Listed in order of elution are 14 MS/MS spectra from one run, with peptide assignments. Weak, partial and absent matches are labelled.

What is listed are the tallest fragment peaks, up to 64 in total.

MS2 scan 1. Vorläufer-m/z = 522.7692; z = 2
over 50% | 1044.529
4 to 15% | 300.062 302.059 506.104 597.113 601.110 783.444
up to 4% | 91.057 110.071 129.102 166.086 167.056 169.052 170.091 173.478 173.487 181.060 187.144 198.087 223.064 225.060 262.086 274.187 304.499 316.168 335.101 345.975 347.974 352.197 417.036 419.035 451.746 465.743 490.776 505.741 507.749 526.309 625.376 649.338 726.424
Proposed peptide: NM(+15.99)GTTLHRV (fairly high, 90%)
Formula: C42H73N15O14S
Share of listed intensity explained: 60%
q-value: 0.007
Protein match: Protein virilizer homolog (VIRMA, Q69YN4)
Species: Homo sapiens
Order taken from the database: T5-H7, R8-V9
Peak annotations: 110.071 = imm. H, 198.087 = b2-CH4SO, 262.086 = b2, 274.187 = y2, 465.743 = y8 2+, 625.376 = y5, 726.424 = y6, 783.444 = y7, 1044.529 = prec

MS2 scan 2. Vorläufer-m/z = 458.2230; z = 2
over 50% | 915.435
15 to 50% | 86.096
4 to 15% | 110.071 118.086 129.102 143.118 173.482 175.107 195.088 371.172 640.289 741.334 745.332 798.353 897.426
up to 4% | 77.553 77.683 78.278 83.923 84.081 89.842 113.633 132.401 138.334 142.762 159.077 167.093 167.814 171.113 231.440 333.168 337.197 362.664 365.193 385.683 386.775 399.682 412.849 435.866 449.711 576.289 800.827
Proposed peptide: GLGHM(+15.99)QTGV (high, 99%)
Formula: C37H62N12O13S
Share of listed intensity explained: 72%
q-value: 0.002
Protein match: Cyclin-J (CCNJ, Q5T5M9)
Species: Homo sapiens
Order taken from the database: G1-L2, G3-H4, M5-Q6
Peak annotations: 86.096 = imm. L/I, 110.071 = imm. H, 118.086 = y1, 143.118 = a2, 171.113 = b2, 175.107 = y2, 337.197 = a4, 362.664 = b7-NH3 2+, 365.193 = b4, 371.172 = b7 2+, 399.682 = b8 2+, 449.711 = prec-NH3 2+, 576.289 = b6-CH4SO, 640.289 = b6, 741.334 = b7, 745.332 = y7, 798.353 = b8, 915.435 = prec

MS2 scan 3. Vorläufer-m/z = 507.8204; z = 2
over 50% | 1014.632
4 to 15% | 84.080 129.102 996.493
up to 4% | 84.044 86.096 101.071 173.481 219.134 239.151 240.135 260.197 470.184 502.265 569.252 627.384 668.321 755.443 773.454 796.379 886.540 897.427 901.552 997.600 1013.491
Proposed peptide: KLEKQQKI (low, 40%); or KLQKEQKI (low, 40%); or KLAQSVQKL (very low, 5%); or KLKEQQLK (very low, 5%)
Peak annotations, assuming the first: 84.044 = imm. E-H2O, 84.080 = imm. K-NH3, 86.096 = imm. L/I, 101.071 = imm. Q, 260.197 = y2, 627.384 = b5, 755.443 = b6, 773.454 = y6, 886.540 = y7, 1014.632 = prec

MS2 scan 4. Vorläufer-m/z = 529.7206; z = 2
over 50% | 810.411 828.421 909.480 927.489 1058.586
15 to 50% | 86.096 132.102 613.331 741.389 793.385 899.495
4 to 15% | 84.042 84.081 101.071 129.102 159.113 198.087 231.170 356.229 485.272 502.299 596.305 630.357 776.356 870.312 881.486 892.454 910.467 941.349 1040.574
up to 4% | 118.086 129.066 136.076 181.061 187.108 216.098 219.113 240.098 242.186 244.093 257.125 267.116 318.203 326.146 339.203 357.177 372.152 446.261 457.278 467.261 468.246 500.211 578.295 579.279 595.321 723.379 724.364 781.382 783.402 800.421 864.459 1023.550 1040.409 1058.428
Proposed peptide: YMENGM(+15.99)QAV (low, 60%); or YM(+15.99)ENGMQAV (very low, 10%)
Peak annotations, assuming the first: 101.071 = imm. Q, 118.086 = y1, 136.076 = imm. Y, 267.116 = a2, 870.312 = b7, 941.349 = b8, 1058.428 = prec
Probably co-isolated: KLNEQQSVL, charge 2, m/z 529.80; its peaks: 132.102 = y1, 231.170 = y2, 242.186 = b2, 318.203 = y3, 356.229 = b3, 446.261 = y4, 485.272 = b4, 613.331 = b5, 741.389 = b6, 828.421 = b7, 927.489 = b8

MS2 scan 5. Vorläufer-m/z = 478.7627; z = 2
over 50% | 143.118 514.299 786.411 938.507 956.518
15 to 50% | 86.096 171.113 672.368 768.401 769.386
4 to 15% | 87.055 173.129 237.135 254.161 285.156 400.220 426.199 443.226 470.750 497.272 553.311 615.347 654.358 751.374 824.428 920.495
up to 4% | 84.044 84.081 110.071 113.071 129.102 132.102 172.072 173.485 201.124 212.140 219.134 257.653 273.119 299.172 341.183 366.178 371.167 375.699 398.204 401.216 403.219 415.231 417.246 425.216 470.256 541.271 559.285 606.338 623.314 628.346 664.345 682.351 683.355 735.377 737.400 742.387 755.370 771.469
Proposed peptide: GLNGTPREL (high, 99%)
Formula: C40H69N13O14
Share of listed intensity explained: 73%
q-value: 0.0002
Protein match: Lysine-specific demethylase 2B (KDM2B, Q8NHM5)
Species: Homo sapiens
Order taken from the database: G1-L2, R7-E8
Peak annotations: 84.044 = imm. E-H2O, 86.096 = imm. L/I, 87.055 = imm. N, 132.102 = y1, 143.118 = a2, 171.113 = b2, 172.072 = int NG, 254.161 = int PR, 257.653 = y4 2+, 273.119 = int NGT, 285.156 = b3, 299.172 = y5-H2O 2+, 400.220 = y3-NH3, 415.231 = a5, 417.246 = y3, 425.216 = b5-H2O, 426.199 = b5-NH3, 443.226 = b5, 497.272 = y4-NH3, 514.299 = y4, 615.347 = y5, 654.358 = y6-H2O, 672.368 = y6, 768.401 = y7-H2O, 769.386 = y7-NH3, 786.411 = y7, 956.518 = prec

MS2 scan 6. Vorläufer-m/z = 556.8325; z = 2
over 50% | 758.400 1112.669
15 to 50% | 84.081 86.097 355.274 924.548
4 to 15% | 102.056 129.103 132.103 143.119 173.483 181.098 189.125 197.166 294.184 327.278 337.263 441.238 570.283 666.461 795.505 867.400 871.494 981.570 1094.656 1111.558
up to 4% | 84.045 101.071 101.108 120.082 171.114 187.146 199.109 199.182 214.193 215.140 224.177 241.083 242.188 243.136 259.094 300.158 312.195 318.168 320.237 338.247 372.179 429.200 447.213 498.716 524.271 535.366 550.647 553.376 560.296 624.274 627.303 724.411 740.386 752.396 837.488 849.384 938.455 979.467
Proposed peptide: KIIPTLEEGL (high, 99%)
Formula: C51H89N11O16
Share of listed intensity explained: 85%
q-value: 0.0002
Protein match: Heterogeneous nuclear ribonucleoprotein K (HNRNPK, P61978)
Species: Homo sapiens
Order taken from the database: K1-I2, P4-T5
Peak annotations: 84.045 = imm. E-H2O, 84.081 = imm. K-NH3, 86.097 = imm. L/I, 101.108 = a1, 102.056 = imm. E, 132.103 = y1, 171.114 = y2-H2O, 181.098 = int PT-H2O, 187.146 = int TL-CO, 189.125 = y2, 199.109 = int PT, 214.193 = a2, 215.140 = int TL, 224.177 = b2-H2O, 241.083 = int EE-H2O, 242.188 = b2, 243.136 = int LE, 259.094 = int EE, 294.184 = int IPT-H2O, 300.158 = y3-H2O, 312.195 = int IPT, 318.168 = y3, 327.278 = a3, 337.263 = b3-H2O, 338.247 = b3-NH3, 355.274 = b3, 372.179 = int LEE, 429.200 = y4-H2O, 441.238 = int PTLE, 447.213 = y4, 535.366 = b5-H2O, 553.376 = b5, 560.296 = y5, 570.283 = int PTLEE, 627.303 = int PTLEEG, 666.461 = b6, 740.386 = y7-H2O, 758.400 = y7, 795.505 = b7, 924.548 = b8, 981.570 = b9, 1112.669 = prec

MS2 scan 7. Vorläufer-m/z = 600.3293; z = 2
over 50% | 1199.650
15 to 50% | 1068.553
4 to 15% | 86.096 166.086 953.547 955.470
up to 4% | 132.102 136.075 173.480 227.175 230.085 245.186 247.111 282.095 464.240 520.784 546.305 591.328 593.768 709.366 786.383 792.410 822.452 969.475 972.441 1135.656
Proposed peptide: VM(+15.99)FNGKVYLL (fairly high, 90%)
Formula: C57H90N12O14S
Share of listed intensity explained: 82%
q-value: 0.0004
Protein match: Ligand-dependent nuclear receptor-interacting factor 1 (LRIF1, Q5T3J3)
Species: Homo sapiens
Order taken from the database: V1-M2, F3-V7
Peak annotations: 86.096 = imm. L/I, 132.102 = y1, 136.075 = imm. Y, 227.175 = y2-H2O, 245.186 = y2, 247.111 = b2, 591.328 = prec-H2O 2+, 792.410 = b7, 953.547 = y8, 955.470 = b8, 1068.553 = b9, 1199.650 = prec

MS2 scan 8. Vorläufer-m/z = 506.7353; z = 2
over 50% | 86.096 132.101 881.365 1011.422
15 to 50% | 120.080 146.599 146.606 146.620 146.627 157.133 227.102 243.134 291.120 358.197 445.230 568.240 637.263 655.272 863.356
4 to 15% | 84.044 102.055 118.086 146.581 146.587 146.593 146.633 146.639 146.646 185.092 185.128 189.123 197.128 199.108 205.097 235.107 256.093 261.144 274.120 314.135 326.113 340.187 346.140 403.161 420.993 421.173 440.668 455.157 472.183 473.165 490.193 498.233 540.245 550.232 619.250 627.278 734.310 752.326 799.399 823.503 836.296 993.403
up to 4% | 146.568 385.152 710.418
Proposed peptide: FGSEFSPEL (high, 99%)
Formula: C47H65N9O16
Share of listed intensity explained: 64%
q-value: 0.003
Protein match: Hemoglobin fetal subunit beta (P02081)
Species: Bos taurus
Order taken from the database: F1-G2, S3-E4
Peak annotations: 84.044 = imm. E-H2O, 86.096 = imm. L/I, 102.055 = imm. E, 120.080 = imm. F, 132.101 = y1, 185.092 = int SP, 199.108 = int PE-CO, 205.097 = b2, 227.102 = int PE, 235.107 = int FS, 243.134 = y2-H2O, 261.144 = y2, 274.120 = b3-H2O, 314.135 = int SPE, 340.187 = y3-H2O, 358.197 = y3, 403.161 = b4-H2O, 421.173 = b4, 445.230 = y4, 540.245 = a5, 550.232 = b5-H2O, 568.240 = b5, 627.278 = a6, 637.263 = b6-H2O, 655.272 = b6, 734.310 = b7-H2O, 752.326 = b7, 863.356 = b8-H2O, 881.365 = b8

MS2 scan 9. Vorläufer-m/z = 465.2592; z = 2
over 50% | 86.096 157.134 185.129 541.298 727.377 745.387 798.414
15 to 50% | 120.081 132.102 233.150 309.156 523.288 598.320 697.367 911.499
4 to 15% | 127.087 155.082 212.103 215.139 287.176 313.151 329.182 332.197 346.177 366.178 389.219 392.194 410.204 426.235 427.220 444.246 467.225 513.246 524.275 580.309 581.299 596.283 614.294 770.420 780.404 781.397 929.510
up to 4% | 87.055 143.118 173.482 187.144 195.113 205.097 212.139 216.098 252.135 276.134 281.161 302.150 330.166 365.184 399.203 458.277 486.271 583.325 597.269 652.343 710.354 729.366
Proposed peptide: AIFGPPNTL (high, 99%)
Formula: C44H68N10O12
Share of listed intensity explained: 88%
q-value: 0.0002
Protein match: Ubiquitin-conjugating enzyme E2 R2 (UBE2R2, Q712K3)
Species: Homo sapiens
Order taken from the database: A1-I2
Peak annotations: 86.096 = imm. L/I, 87.055 = imm. N, 120.081 = imm. F, 127.087 = int GP-CO, 132.102 = y1, 155.082 = int GP, 157.134 = a2, 185.129 = b2, 195.113 = int PP, 205.097 = int FG, 212.103 = int PN, 215.139 = y2-H2O, 216.098 = int NT, 233.150 = y2, 252.135 = int GPP, 302.150 = int FGP, 309.156 = int PPN, 313.151 = int PNT, 329.182 = y3-H2O, 330.166 = y3-NH3, 332.197 = b3, 366.178 = int GPPN, 389.219 = b4, 399.203 = int FGPP, 410.204 = int PPNT, 426.235 = y4-H2O, 427.220 = y4-NH3, 444.246 = y4, 458.277 = a5, 486.271 = b5, 523.288 = y5-H2O, 524.275 = y5-NH3, 541.298 = y5, 580.309 = y6-H2O, 581.299 = y6-NH3, 583.325 = b6, 598.320 = y6, 697.367 = b7, 727.377 = y7-H2O, 745.387 = y7, 770.420 = a8, 780.404 = b8-H2O, 798.414 = b8, 929.510 = prec

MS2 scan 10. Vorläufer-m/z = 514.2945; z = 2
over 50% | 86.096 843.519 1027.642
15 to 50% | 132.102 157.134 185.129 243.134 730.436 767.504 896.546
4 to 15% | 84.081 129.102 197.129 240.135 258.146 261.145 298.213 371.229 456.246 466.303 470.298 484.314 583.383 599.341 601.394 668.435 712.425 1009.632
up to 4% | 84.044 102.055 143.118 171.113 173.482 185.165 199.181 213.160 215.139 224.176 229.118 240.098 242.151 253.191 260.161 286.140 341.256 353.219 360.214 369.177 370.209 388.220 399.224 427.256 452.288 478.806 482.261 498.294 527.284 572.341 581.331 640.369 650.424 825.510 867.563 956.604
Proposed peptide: GLDGIAIQQI (medium, 65%); or LAGDVALQQL (very low, 30%)
Peak annotations, assuming the first: 84.044 = imm. Q-NH3, 86.096 = imm. L/I, 132.102 = y1, 143.118 = a2, 171.113 = b2, 242.151 = y2-H2O, 243.134 = y2-NH3, 258.146 = a3, 260.161 = y2, 286.140 = b3, 370.209 = y3-H2O, 388.220 = y3, 456.246 = b5, 527.284 = b6, 572.341 = y5, 640.369 = b7
Probably co-isolated: ALIEKLVEL, charge 2, m/z 514.32; its peaks: 185.129 = b2, 261.145 = y2, 298.213 = b3, 360.214 = y3, 427.256 = b4, 601.394 = y5, 668.435 = b6, 730.436 = y6, 767.504 = b7, 843.519 = y7, 896.546 = b8, 956.604 = y8

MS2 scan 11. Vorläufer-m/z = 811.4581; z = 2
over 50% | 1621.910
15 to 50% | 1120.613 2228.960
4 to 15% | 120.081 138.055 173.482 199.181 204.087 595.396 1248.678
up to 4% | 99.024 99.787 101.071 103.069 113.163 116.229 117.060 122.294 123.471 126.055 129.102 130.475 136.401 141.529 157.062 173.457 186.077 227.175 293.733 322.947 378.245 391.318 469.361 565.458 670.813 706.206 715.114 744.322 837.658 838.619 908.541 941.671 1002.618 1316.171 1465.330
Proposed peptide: LLFQPDQNAPPIRL (fairly high, 90%)
Formula: C75H120N20O20
Share of listed intensity explained: 56%
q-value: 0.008
Protein match: Kinesin-like protein KIF23 (KIF23, Q02241)
Species: Homo sapiens
Order taken from the database: P5-D6, Q7-A9, P10-L14
Peak annotations: 101.071 = imm. Q, 120.081 = imm. F, 199.181 = a2, 227.175 = b2, 595.396 = y5, 908.541 = y8, 1120.613 = y10, 1248.678 = y11, 1621.910 = prec

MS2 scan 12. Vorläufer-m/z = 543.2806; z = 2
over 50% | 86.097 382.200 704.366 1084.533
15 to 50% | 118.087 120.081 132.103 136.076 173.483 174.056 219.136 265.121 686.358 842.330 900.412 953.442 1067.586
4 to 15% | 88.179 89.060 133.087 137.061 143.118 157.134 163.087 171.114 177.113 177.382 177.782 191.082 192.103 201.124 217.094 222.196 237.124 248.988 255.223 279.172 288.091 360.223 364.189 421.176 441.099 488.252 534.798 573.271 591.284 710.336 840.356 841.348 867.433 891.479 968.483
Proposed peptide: YQELGIYTV (high, 98%)
Formula: C51H76N10O16
Share of listed intensity explained: 48%
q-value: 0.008
Protein match: Unconventional myosin-Ih (MYO1H, Q8N1T3)
Species: Homo sapiens
Order taken from the database: Y1-E3, L4-G5
Peak annotations: 86.097 = imm. L/I, 118.087 = y1, 136.076 = imm. Y, 143.118 = int LG-CO, 171.114 = int LG, 201.124 = y2-H2O, 219.136 = y2, 237.124 = int YT-CO, 265.121 = int YT, 364.189 = y3-H2O, 382.200 = y3, 421.176 = b3, 573.271 = b5-H2O, 591.284 = b5, 686.358 = b6-H2O, 704.366 = b6, 867.433 = b7, 968.483 = b8

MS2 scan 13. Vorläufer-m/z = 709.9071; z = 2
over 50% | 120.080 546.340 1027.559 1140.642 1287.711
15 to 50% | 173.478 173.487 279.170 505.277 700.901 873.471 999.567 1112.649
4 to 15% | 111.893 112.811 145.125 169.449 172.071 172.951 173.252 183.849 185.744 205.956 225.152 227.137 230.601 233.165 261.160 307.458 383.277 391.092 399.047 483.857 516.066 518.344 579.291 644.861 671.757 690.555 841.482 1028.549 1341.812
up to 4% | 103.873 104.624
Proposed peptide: RLLYPPETGLFL (fairly high, 90%)
Formula: C69H107N15O17
Share of listed intensity explained: 67%
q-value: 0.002
Protein match: Tyrosine-protein kinase CSK (CSK, P41240)
Species: Homo sapiens
Order taken from the database: R1-L3, P5-G9
Peak annotations: 120.080 = imm. F, 261.160 = y2-H2O, 279.170 = y2, 383.277 = b3, 505.277 = b9-H2O 2+, 518.344 = a4, 546.340 = b4, 700.901 = prec-H2O 2+, 873.471 = y8, 999.567 = a9, 1027.559 = b9, 1112.649 = a10, 1140.642 = b10, 1287.711 = b11

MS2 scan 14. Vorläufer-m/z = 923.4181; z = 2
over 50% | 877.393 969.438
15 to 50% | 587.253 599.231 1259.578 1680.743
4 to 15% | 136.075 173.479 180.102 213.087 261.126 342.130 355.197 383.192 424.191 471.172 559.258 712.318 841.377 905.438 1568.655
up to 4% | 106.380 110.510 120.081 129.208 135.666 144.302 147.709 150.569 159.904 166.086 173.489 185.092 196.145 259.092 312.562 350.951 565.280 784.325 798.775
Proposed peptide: LM(+15.99)YYPEGVPDEEQLF (fairly high, 90%)
Formula: C85H120N16O28S
Share of listed intensity explained: 84%
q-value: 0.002
Protein match: Splicing factor ESS-2 homolog (ESS2, Q96DF8)
Species: Homo sapiens
Order taken from the database: L1-M2, P5-V8, P9-L14
Peak annotations: 120.081 = imm. F, 136.075 = imm. Y, 166.086 = y1, 185.092 = int PD-CO, 213.087 = int PD, 259.092 = int EE, 261.126 = b2, 342.130 = int PDE, 383.192 = int PEGV, 424.191 = b3, 471.172 = int PDEE, 559.258 = a4, 587.253 = b4, 599.231 = int PDEEQ, 712.318 = int PDEEQL, 877.393 = y7, 905.438 = b8-CH4SO, 969.438 = b8, 1259.578 = y11, 1680.743 = b14

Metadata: The analysed material came from Homo sapiens. Conditions of this sample: run type: fraction series; strain: SK-N-MC expressing HLA-A*02:01; material: cells; health: Ewing sarcoma; treatment: untreated; extract: HLA class I peptides (bb7.2 immunoprecipitation); fraction: 4. The samples were not digested with a protease. Recorded on Orbitrap Fusion.